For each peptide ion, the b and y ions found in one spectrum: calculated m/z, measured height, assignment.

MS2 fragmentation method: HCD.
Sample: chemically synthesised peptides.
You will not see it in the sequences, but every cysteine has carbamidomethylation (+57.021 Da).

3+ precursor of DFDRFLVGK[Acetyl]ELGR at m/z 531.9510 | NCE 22
<pre>
175.119 0.020 (y1)
232.140 0.140 (y2)
263.103 0.060 (b2)
322.690 0.110 (y5++)
341.153 0.020 (b5++)
345.224 0.200 (y3)
351.201 0.460 (y6++)
397.695 0.260 (b6++)
400.735 0.290 (y7++)
447.229 0.200 (b7++)
457.277 0.020 (y8++)
474.267 0.470 (y4)
475.740 0.040 (b8++)
530.811 0.010 (y9++)
534.231 0.020 (b4)
560.793 0.150 (b9++)
608.862 0.040 (y10++)
625.314 0.080 (b10++)
644.373 0.150 (y5)
666.375 0.510 (y11++)
681.299 0.150 (b5)
681.856 0.030 (b11++)
701.394 1.000 (y6)
794.383 0.670 (b6)
800.462 0.270 (y7)
893.452 0.380 (b7)
913.547 0.010 (y8)
950.473 0.050 (b8)
1120.579 0.020 (b9)
1249.621 0.030 (b10)
</pre>

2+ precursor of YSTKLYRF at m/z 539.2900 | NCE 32
<pre>
166.086 0.090 (y1)
251.103 0.170 (b2)
322.187 0.070 (y2)
363.719 0.160 (y5++)
414.242 0.270 (y6++)
456.751 0.100 (b7++)
457.758 0.490 (y7++)
480.245 0.030 (b4)
485.251 0.370 (y3)
593.329 0.050 (b5)
598.335 1.000 (y4)
726.430 0.490 (y5)
827.477 0.550 (y6)
914.509 0.410 (y7)
</pre>

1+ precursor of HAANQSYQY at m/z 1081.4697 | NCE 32
<pre>
209.103 1.000 (b2)
280.140 0.340 (b3)
310.140 0.140 (y2)
394.183 0.590 (b4)
522.242 0.680 (b5)
609.274 0.530 (b6)
772.337 0.500 (b7)
900.396 0.480 (b8)
</pre>

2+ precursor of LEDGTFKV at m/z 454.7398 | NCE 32
<pre>
118.086 0.220 (y1)
243.134 0.570 (b2)
246.181 0.830 (y2)
358.161 0.090 (b3)
393.250 0.290 (y3)
494.297 0.080 (y4)
551.319 0.330 (y5)
666.346 1.000 (y6)
795.388 0.730 (y7)
</pre>

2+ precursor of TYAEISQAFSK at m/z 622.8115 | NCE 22
<pre>
147.113 0.030 (y1)
234.145 0.110 (y2)
265.118 0.720 (b2)
336.155 0.250 (b3)
381.213 0.070 (y3)
452.250 0.060 (y4)
465.198 0.260 (b4)
490.756 0.070 (y9++)
572.288 0.060 (y10++)
578.282 0.120 (b5)
580.309 0.080 (y5)
665.314 0.020 (b6)
667.341 0.500 (y6)
780.425 0.310 (y7)
793.373 0.010 (b7)
864.410 0.030 (b8)
909.468 0.300 (y8)
980.505 1.000 (y9)
1011.478 0.030 (b9)
1143.568 0.010 (y10)
</pre>

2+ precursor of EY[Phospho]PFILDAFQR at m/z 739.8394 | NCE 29
<pre>
175.119 0.040 (y1)
303.178 0.040 (y2)
373.080 0.250 (b2)
450.246 0.090 (y3)
470.132 0.010 (b3)
521.283 0.270 (y4)
553.803 0.510 (y9++)
617.201 0.040 (b4)
636.310 0.460 (y5)
675.318 0.030 (y10++)
730.285 0.050 (b5)
749.394 1.000 (y6)
862.478 0.430 (y7)
1009.547 0.160 (y8)
1106.599 0.680 (y9)
</pre>

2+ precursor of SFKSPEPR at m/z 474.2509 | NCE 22
<pre>
235.108 0.150 (b2)
272.172 0.930 (y2)
357.201 0.860 (y6++)
363.203 0.210 (b3)
430.735 0.090 (y7++)
450.235 0.340 (b4)
498.267 0.650 (y4)
585.299 1.000 (y5)
676.330 0.570 (b6)
713.394 0.310 (y6)
</pre>